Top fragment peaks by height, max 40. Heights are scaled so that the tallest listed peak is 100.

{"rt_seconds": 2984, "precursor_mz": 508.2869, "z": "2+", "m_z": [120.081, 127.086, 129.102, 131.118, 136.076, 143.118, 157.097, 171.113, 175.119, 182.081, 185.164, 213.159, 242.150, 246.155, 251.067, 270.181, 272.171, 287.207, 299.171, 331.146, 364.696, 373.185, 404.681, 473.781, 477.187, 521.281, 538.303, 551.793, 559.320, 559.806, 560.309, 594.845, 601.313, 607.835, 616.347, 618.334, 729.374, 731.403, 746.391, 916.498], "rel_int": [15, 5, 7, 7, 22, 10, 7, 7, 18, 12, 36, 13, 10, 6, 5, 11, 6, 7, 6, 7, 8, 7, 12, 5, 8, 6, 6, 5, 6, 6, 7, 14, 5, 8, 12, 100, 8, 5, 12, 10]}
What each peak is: 618.334 is y5, 175.119 is y1, 120.081 is imm. F, 746.391 is y6, 270.181 is b3, 143.118 is internal GL-CO, 916.498 is y8, 242.150 is internal LQ, 171.113 is internal GL, 157.097 is b2, 129.102 is a2, 373.185 is internal QPF, 521.281 is y4, 299.171 is internal GLQ, 246.155 is y2, 601.313 is y5-NH3
Hits:
- VGLQPFQAR: confident
Molecular formula: C46H74N14O12; Calculated mass: 1014.5611 Da; Precursor mass error: -1.8 ppm; Intensity explained: 51%; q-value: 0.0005; From protein: Succinate--CoA ligase [ADP-forming] subunit beta (sucC, A0A918Q4J7); Location: 169-177; Organism: Echinicola pacifica; Observed mass: 1014.559 Da

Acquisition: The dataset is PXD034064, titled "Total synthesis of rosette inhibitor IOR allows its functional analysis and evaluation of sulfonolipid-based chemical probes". The study examines the function and protein binding partners of the bacterial sulfonolipid IOR-1A, an inhibitor of rosette formation in the choanoflagellate Salpingoeca rosetta. Synthetic photoaffinity IOR probes were applied to live cells or lysates of S. rosetta and of the bacteria Algoriphagus machipongonensis and Echinicola pacifica. After UV crosslinking, probe-bound proteins were enriched and identified by chemical proteomics. The sample was digested using trypsin.